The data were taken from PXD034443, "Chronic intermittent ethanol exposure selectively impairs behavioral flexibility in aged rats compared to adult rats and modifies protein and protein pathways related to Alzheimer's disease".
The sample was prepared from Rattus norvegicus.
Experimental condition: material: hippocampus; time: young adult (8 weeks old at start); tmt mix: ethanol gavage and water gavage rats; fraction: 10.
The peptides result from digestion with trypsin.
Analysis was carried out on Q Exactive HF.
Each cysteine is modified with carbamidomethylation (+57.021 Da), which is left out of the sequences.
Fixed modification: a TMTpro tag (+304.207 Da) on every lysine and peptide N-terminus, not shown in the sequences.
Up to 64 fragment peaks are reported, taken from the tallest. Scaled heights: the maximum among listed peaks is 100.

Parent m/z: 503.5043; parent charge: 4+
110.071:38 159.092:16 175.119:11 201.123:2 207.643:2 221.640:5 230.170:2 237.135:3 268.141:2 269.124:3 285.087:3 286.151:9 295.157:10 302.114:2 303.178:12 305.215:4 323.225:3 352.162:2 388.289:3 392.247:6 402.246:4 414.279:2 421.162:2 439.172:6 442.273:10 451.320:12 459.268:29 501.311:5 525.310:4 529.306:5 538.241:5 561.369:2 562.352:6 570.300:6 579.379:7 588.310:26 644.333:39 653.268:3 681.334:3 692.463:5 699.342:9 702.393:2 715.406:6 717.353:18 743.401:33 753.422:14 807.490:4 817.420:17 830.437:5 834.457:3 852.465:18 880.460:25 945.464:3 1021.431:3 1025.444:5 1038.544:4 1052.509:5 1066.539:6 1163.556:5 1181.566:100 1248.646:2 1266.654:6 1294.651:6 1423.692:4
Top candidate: SHDVHWDIEEGVQR
Conf.: very high, 99%
Close rivals: -
Modifications: only the fixed ones | Calculated mass: 2009.9880 Da | Precursor error: +0.1 ppm | Matched intensity: 77% | Cleavages seen: 13 of 13 | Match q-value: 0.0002 | Source protein: GPI-anchor transamidase component PIGS (Pigs, Q5XI31) | Residues: 240-253 | Precursor neutral mass: 2009.988 Da | Stretches of unproven order: none
What each peak is: b7+ 1181.566; b3+ 644.333; imm(H) 110.071; b4+ 743.401; y4+ 459.268; y5+ 588.310; b5+ 880.460; y6+ 717.353; a5+ 852.465; imm(W) 159.092; y2+ 303.178; y1+ 175.119; y6-H2O+ 699.342; y2-NH3+ 286.151; a8+ 1266.654; b8+ 1294.651; b1+ 392.247; y5-H2O+ 570.300; b6+ 1066.539; internal HWD 439.172; a4+ 715.406; y7+ 830.437; internal DVHW 538.241; a2+ 501.311; b7-H2O+ 1163.556; b2+ 529.306; tag ion 305.215; b9+ 1423.692; y3+ 402.246; a6+ 1038.544; y8+ 945.464; internal VH 237.135; internal WD 302.114; internal HDV 352.162